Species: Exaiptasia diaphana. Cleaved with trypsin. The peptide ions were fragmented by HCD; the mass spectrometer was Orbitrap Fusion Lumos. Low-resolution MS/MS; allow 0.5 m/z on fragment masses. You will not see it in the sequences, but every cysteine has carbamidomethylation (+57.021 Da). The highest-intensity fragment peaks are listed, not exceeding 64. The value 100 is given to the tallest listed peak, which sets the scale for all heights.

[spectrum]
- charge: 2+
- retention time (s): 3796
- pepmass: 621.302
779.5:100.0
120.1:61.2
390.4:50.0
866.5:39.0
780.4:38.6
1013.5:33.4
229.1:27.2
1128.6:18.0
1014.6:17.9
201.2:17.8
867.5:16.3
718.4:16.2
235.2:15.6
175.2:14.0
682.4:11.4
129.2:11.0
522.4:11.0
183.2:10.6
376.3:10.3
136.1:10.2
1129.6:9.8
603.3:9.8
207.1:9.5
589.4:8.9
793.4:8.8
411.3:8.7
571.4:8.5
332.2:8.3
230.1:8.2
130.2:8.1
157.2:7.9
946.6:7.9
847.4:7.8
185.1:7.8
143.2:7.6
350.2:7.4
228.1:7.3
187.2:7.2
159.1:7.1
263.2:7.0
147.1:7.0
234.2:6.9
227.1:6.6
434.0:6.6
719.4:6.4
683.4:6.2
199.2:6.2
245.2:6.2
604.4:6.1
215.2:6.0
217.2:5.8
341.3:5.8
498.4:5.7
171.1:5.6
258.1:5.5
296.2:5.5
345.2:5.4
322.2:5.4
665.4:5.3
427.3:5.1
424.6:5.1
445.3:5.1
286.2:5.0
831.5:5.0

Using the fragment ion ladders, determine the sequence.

The precursor appears at m/z 621.302 with charge 2+; its neutral mass is 1240.589 Da.

Take water plus a proton (19.018) as the start and read the y series from the C-terminus:
y1 175.2: +156.2 = R
y2 322.2: +147.0 = F
y4 522.4: +200.2 = maybe A + E, or L/I + S, or T + V; order not shown
y5 682.4: +160.0 = C(+57.02)
y6 779.5: +97.1 = P
y7 866.5: +87.0 = S
y8 1013.5: +147.0 = F
y9 1128.6: +115.1 = D
From: last y ion; to: whole peptide (MH+); difference: 113.0 = L/I

b series | from N-terminus | start H+ (1.007):
b2 229.1: +228.1 = maybe D + L/I, or E + V, or M + P, or N + N; order not shown
b3 376.3: +147.2 = F

That gives LDFSPC[200.2]FR; these steps do not settle the rest. I and L are not distinguished.

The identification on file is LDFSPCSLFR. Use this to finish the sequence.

SL weighs 200.116, for the gap of 200.2.
Total: 1240.591 Da calculated, 1240.589 Da from the precursor.

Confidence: 99%
Fragment annotation: 120.1 (imm. F); 157.2 (y1-H2O); 175.2 (y1); 201.2 (a2); 229.1 (b2); 322.2 (y2); 376.3 (b3); 390.4 (y6^2+); 434.0 (y7^2+); 445.3 (b4-H2O); 522.4 (y4); 665.4 (y5-NH3); 682.4 (y5); 683.4 (y5 isotope); 779.5 (y6); 780.4 (y6 isotope); 866.5 (y7); 867.5 (y7 isotope); 1013.5 (y8); 1014.6 (y8 isotope); 1128.6 (y9); 1129.6 (y9 isotope)